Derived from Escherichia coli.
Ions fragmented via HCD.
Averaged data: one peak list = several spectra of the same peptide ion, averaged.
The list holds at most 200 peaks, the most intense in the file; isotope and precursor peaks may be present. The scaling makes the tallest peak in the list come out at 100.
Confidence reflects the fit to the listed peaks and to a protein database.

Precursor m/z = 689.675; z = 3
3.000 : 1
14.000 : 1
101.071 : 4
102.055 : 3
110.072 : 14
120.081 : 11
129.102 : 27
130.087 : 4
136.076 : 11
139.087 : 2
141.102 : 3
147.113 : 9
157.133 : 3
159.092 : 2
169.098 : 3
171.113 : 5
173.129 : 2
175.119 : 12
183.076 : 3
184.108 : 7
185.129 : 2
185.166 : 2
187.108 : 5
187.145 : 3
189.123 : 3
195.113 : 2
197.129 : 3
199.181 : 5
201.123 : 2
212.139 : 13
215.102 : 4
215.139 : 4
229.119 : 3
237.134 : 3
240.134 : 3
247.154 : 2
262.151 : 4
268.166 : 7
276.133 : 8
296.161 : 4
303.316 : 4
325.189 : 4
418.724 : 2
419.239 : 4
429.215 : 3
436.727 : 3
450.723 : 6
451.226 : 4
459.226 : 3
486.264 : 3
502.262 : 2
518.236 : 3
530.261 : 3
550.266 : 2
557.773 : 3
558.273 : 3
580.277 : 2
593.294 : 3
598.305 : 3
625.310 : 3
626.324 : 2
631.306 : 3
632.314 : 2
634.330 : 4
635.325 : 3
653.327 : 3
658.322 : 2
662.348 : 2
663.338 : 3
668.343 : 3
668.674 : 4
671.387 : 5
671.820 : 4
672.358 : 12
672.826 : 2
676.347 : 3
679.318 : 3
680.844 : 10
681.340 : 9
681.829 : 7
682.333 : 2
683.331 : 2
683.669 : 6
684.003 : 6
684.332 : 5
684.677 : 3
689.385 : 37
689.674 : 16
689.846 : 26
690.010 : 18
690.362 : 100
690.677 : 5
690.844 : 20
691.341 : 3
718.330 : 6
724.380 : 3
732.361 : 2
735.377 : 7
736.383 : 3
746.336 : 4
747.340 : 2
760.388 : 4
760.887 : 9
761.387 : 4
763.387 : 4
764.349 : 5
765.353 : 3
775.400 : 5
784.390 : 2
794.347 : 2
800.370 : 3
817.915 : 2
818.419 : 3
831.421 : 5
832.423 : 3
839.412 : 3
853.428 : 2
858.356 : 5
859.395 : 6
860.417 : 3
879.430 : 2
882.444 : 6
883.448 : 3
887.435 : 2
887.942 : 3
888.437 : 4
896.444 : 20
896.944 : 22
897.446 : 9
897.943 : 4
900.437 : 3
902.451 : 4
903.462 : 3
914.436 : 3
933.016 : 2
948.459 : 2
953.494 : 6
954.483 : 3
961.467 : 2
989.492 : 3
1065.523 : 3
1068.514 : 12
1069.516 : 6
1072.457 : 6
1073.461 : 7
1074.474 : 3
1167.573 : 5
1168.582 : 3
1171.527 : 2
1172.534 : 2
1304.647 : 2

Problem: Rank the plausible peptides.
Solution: M[Oxidation]KPQVYHVDAFTSQPFR
P(correct): 99%

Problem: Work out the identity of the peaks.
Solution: 101.071 (Q immonium) | 110.072 (H immonium) | 120.081 (F immonium) | 136.076 (Y immonium) | 175.119 (y(1)) | 212.139 (b(2)-CH4SO) | 276.133 (b(2)) | 325.189 (int PQV) | 419.239 (y(3)) | 450.723 (b(7)++) | 451.226 (b(7)++ isotope) | 530.261 (y(4)-NH3) | 557.773 (b(9)++) | 558.273 (b(9)++ isotope) | 593.294 (b(10)++) | 625.310 (int PQVYH) | 626.324 (int PQVYH isotope) | 634.330 (y(5)) | 635.325 (y(5) isotope) | 658.322 (b(11)-NH3++) | 668.343 (parent-CH4SO+++) | 668.674 (parent-CH4SO+++ isotope) | 683.669 (parent-H2O+++) | 684.003 (parent-H2O+++ isotope) | 684.332 (parent-H2O+++ 2nd isotope) | 684.677 (parent-H2O+++ 3rd isotope) | 689.674 (parent+++) | 690.010 (parent+++ isotope) | 724.380 (int PQVYHV) | 735.377 (y(6)) | 736.383 (y(6) isotope) | 763.387 (b(6)) | 839.412 (y(14)-NH3++) | 882.444 (y(7)) | 883.448 (y(7) isotope) | 887.435 (y(15)-H2O++) | 887.942 (y(15)-NH3++) | 888.437 (y(15)-NH3++ isotope) | 896.444 (y(15)++) | 896.944 (y(15)++ isotope) | 897.446 (y(15)++ 2nd isotope) | 897.943 (y(15)++ 3rd isotope) | 900.437 (b(7)) | 953.494 (y(8)) | 954.483 (y(8) isotope) | 1068.514 (y(9)) | 1069.516 (y(9) isotope) | 1167.573 (y(10)) | 1168.582 (y(10) isotope) | 1304.647 (y(11))